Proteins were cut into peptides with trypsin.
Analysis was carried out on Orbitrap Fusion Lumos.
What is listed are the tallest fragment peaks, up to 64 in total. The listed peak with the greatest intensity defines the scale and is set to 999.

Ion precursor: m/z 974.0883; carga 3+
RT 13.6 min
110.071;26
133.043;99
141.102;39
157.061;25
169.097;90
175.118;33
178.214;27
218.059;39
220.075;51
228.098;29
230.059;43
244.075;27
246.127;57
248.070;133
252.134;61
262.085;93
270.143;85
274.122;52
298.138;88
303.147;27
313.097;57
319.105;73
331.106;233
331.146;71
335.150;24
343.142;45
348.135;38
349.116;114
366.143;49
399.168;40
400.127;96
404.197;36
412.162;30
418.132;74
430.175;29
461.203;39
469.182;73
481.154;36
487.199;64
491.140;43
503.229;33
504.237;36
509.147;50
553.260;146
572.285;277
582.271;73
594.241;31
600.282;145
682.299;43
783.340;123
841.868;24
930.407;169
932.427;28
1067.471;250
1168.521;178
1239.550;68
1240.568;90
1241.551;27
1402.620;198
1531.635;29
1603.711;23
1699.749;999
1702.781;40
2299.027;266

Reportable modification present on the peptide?
Yes - carbamidomethylation on C1, carbamidomethylation on C4, carbamidomethylation on C9 and carbamidomethylation on C24.

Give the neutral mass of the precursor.
2919.243 Da, i.e. (m/z − 1.00728) × 3.

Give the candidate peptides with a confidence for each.
1. C[Carbamidomethyl]STC[Carbamidomethyl]LPATC[Carbamidomethyl]GLPAEYATHFTEAFC[Carbamidomethyl]R (0.99)

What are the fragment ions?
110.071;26 Imm-H
133.043;99 a1
141.102;39 int. PA-CO
157.061;25 ?
169.097;90 int. PA
175.118;33 y1
178.214;27 ?
218.059;39 int. C[Carbamidomethyl]G
220.075;51 a2
228.098;29 ?
230.059;43 b2-H2O
244.075;27 int. TC[Carbamidomethyl]-H2O
246.127;57 int. C[Carbamidomethyl]L-CO
248.070;133 b2
252.134;61 int. PAT-H2O
262.085;93 int. TC[Carbamidomethyl]
270.143;85 int. PAT
274.122;52 int. C[Carbamidomethyl]L
298.138;88 int. PAE
303.147;27 ?
313.097;57 ?
319.105;73 int. TC[Carbamidomethyl]G
331.106;233 b3-H2O
331.146;71 int. C[Carbamidomethyl]GL
335.150;24 y2
343.142;45 ?
348.135;38 ?
349.116;114 b3
366.143;49 ?
399.168;40 ?
400.127;96 ?
404.197;36 ?
412.162;30 ?
418.132;74 ?
430.175;29 int. PATC[Carbamidomethyl]
461.203;39 int. PAEY
469.182;73 ?
481.154;36 a4
487.199;64 int. PATC[Carbamidomethyl]G
491.140;43 b4-H2O
503.229;33 ?
504.237;36 ?
509.147;50 b4
553.260;146 y4
572.285;277 ?
582.271;73 ?
594.241;31 ?
600.282;145 int. PATC[Carbamidomethyl]GL
682.299;43 y5
783.340;123 y6
841.868;24 y14-NH3 2+
930.407;169 y7
932.427;28 ?
1067.471;250 y8
1168.521;178 y9
1239.550;68 y10
1240.568;90 ?
1241.551;27 ?
1402.620;198 y11
1531.635;29 ?
1603.711;23 ?
1699.749;999 y14
1702.781;40 ?
2299.027;266 y20

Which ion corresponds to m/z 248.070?
m/z 248.070 is assigned as b2, that is, the first 2 residues (CS), charge 1+.

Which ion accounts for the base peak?
The peak at m/z 1699.749 is y14: the last 14 residues (PAEYATHFTEAFCR), charge 1+.

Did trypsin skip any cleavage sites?
The peptide contains none.

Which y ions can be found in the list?
y1, y2, y4, y5, y6, y7, y8, y9, y10, y11, y14 and y20.